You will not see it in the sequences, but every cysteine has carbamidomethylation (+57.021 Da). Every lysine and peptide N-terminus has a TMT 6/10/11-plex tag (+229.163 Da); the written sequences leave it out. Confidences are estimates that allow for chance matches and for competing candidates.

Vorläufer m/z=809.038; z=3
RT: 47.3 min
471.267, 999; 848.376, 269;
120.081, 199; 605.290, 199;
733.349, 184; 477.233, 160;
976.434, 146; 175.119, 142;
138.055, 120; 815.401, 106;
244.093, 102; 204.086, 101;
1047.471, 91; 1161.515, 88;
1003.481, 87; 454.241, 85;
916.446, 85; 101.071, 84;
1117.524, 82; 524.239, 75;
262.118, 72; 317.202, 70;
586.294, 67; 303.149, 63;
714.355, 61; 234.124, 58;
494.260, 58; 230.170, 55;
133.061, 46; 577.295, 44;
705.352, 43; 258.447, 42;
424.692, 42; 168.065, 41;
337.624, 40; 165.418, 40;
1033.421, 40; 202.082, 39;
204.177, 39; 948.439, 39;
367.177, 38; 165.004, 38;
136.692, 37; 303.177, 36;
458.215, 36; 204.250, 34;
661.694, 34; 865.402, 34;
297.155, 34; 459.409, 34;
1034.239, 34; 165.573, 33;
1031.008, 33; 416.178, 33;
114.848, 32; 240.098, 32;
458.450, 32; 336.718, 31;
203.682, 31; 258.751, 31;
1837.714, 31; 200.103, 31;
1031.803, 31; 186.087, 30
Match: SCQQDQANFNSTTQDPAQR
Reliability: 0.99
Runners-up: none close
Modifications: only the fixed ones | Chemical formula: C94[13C]4H154N31[15N]O38S | Theoretical neutral mass: 2424.0927 Da | Explained intensity: 73% | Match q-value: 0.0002 | From protein: Fas-activated serine/threonine kinase (Fastk, Q9JIX9) | Protein positions: 420-438 | Organism: Mus musculus | Residues whose order the peaks leave open: P16-A17
Ions assigned:
471.267, 999 = y4; 848.376, 269 = b5;
120.081, 199 = imm F; 605.290, 199 = b3;
733.349, 184 = b4; 477.233, 160 = b2;
976.434, 146 = b6; 175.119, 142 = y1;
138.055, 120 = unassigned; 815.401, 106 = y7;
244.093, 102 = internal-QD; 204.086, 101 = unassigned;
1047.471, 91 = b7; 1161.515, 88 = b8;
1003.481, 87 = y9; 454.241, 85 = y4-NH3;
916.446, 85 = y8; 101.071, 84 = imm Q;
1117.524, 82 = y10; 524.239, 75 = unassigned;
262.118, 72 = internal-NF; 317.202, 70 = b1;
586.294, 67 = y5; 303.149, 63 = unassigned;
714.355, 61 = y6; 234.124, 58 = internal-NF-CO;
494.260, 58 = unassigned; 230.170, 55 = whole tag;
133.061, 46 = unassigned; 577.295, 44 = a3;
705.352, 43 = a4; 258.447, 42 = unassigned;
424.692, 42 = unassigned; 168.065, 41 = unassigned;
337.624, 40 = unassigned; 165.418, 40 = unassigned;
1033.421, 40 = unassigned; 202.082, 39 = internal-NS;
204.177, 39 = unassigned; 948.439, 39 = a6;
367.177, 38 = unassigned; 165.004, 38 = unassigned;
136.692, 37 = unassigned; 303.177, 36 = y2;
458.215, 36 = unassigned; 204.250, 34 = unassigned;
661.694, 34 = unassigned; 865.402, 34 = unassigned;
297.155, 34 = internal-PAQ; 459.409, 34 = unassigned;
1034.239, 34 = unassigned; 165.573, 33 = unassigned;
1031.008, 33 = unassigned; 416.178, 33 = unassigned;
114.848, 32 = unassigned; 240.098, 32 = unassigned;
458.450, 32 = unassigned; 336.718, 31 = unassigned;
203.682, 31 = unassigned; 258.751, 31 = unassigned;
1837.714, 31 = unassigned; 200.103, 31 = internal-QA;
1031.803, 31 = unassigned; 186.087, 30 = internal-AN

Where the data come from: Sample organism: Mus musculus. Peptides were produced with trypsin as the protease. Precursors were fragmented using HCD; instrument: Q Exactive.